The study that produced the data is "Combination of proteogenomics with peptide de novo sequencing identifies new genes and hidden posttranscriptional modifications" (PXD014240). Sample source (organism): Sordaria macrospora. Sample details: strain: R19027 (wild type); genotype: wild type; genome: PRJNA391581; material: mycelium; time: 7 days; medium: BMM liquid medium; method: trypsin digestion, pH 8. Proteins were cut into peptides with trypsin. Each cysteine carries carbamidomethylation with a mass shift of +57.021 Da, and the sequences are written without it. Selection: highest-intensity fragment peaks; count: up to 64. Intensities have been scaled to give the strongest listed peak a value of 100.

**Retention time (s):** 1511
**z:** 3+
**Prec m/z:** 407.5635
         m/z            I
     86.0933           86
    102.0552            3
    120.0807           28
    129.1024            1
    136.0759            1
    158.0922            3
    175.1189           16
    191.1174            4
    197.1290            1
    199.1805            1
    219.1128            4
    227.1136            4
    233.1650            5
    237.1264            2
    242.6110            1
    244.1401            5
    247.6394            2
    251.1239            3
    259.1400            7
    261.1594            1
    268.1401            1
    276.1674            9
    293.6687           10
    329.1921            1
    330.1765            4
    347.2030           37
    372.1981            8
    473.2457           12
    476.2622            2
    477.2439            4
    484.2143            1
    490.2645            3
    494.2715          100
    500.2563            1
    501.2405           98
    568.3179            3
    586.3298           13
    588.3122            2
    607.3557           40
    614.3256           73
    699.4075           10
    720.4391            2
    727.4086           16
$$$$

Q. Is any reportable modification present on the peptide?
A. Modifications to report: none.

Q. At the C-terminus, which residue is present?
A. Arginine, symbol R.

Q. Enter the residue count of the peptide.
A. Its length is 10 residues.

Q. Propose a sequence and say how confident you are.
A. SRQEIIFATR, firm

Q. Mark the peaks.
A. 175.1189 (y1+), 276.1674 (y2+), 347.2030 (y3+), 494.2715 (y4+), 247.6394 (y4++), 607.3557 (y5+), 720.4391 (y6+), 244.1401 (b2+), 372.1981 (b3+), 501.2405 (b4+), 251.1239 (b4++), 614.3256 (b5+), 727.4086 (b6+), 158.0922 (y1-NH3+), 259.1400 (y2-NH3+), 329.1921 (y3-H2O+), 330.1765 (y3-NH3+), 476.2622 (y4-H2O+), 477.2439 (y4-NH3+), 227.1136 (b2-NH3+), 484.2143 (b4-NH3+), 242.6110 (b4-NH3++), 473.2457 (a4+), 586.3298 (a5+), 191.1174 (internal FA-CO), 219.1128 (internal FA), 233.1650 (internal IF-CO), 261.1594 (internal IF), 102.0552 (immonium E), 120.0807 (immonium F)